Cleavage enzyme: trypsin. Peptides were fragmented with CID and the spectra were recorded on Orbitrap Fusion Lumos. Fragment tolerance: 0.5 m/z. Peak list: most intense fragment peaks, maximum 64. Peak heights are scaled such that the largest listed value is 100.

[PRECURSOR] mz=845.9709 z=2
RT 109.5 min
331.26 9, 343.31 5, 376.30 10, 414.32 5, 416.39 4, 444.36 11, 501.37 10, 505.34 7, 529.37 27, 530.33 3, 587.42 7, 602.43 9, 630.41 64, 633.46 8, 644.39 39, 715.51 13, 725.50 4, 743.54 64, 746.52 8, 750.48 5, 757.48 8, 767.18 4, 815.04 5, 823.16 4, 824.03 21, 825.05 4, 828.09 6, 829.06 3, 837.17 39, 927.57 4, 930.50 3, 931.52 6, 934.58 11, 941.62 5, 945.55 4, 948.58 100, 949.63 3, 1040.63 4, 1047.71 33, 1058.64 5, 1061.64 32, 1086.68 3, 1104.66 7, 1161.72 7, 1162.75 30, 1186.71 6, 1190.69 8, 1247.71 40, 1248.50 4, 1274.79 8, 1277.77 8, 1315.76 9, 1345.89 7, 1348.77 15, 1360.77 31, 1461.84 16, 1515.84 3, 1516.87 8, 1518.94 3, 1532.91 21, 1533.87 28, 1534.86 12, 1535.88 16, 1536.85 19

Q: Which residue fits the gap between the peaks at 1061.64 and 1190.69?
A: Observed 129.05, residue mass 129.04, matched to glutamate (E).

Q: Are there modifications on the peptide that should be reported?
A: Yes. To be listed: a TMT 6/10/11-plex tag on the N-terminus.

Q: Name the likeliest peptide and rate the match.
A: [+229.1629]-TLGEIPTYGLAGNR, 99%

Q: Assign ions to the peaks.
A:
ion	m/z
b1	331.26
a2	416.39
b2	444.36
b3	501.37
y5	530.33
y6	587.42
a4	602.43
b4	630.41
a5	715.51
b5-18	725.50
b5	743.54
y7	750.48
p-18^2	837.17
y9-18	930.50
y9-17	931.52
b7	941.62
y9	948.58
y9 isotope	949.63
y10	1061.64
b8-18	1086.68
b8	1104.66
b9	1161.72
y11	1190.69
y12	1247.71
b10	1274.79
b11	1345.89
y13	1360.77
b13	1516.87

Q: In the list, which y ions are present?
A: y5, y6, y7, y9, y10, y11, y12 and y13.

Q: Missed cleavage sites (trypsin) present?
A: No.

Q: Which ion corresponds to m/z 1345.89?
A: You are looking at b11 at m/z 1345.89, which corresponds to the first 11 residues (TLGEIPTYGLA), charge 1+.